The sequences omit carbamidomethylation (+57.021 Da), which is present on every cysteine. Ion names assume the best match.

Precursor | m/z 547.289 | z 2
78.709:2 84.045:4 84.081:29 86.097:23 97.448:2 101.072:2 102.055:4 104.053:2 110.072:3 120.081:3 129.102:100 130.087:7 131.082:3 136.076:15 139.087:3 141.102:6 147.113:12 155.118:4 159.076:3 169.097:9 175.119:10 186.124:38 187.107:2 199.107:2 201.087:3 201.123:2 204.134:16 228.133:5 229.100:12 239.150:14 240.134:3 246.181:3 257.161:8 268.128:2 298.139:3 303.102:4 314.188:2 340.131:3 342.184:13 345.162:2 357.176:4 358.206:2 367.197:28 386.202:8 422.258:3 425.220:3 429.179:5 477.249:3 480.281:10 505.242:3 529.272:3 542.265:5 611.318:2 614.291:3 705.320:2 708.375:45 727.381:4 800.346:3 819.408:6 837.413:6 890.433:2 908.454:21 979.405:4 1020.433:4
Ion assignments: 147.113: y(1), 204.134: y(2), 367.197: y(3), 480.281: y(4), 611.318: y(5), 708.375: y(6), 837.413: y(7), 908.454: y(8), 186.124: b(2), 257.161: b(3), 386.202: b(4), 614.291: b(6), 727.381: b(7), 129.102: y(1)-H2O, 130.087: y(1)-NH3, 187.107: y(2)-NH3, 819.408: y(7)-H2O, 169.097: b(2)-NH3, 239.150: b(3)-H2O, 240.134: b(3)-NH3, 358.206: a(4), 201.087: AE internal, 229.100: PM internal, 298.139: AEP internal, 342.184: PMI internal, 429.179: AEPM internal, 84.045: imm(E-H2O), 84.081: imm(K-NH3), 86.097: imm(L/I), 102.055: imm(E), 104.053: imm(M), 136.076: imm(Y)
Assignment: GKAEPMIYGK
Confidence: 0.99
Also possible: nothing close
Modifications: none
Monoisotopic mass: 1092.5638 Da
Source protein: G protein-regulated inducer of neurite outgrowth 1 (Gprin1, Q3UNH4)
Observed mass: 1092.563 Da

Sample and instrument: Species: Mus musculus. Experimental condition: material: whole brain lysate immunoprecipitate; treatment: anti-Gαo IP, GTPγS; dose: 100 µM nucleotide; extract: gel plug in-gel tryptic digest. The protein sample was treated with trypsin for digestion. Peptides were fragmented with HCD and the spectra were recorded on Q Exactive Plus.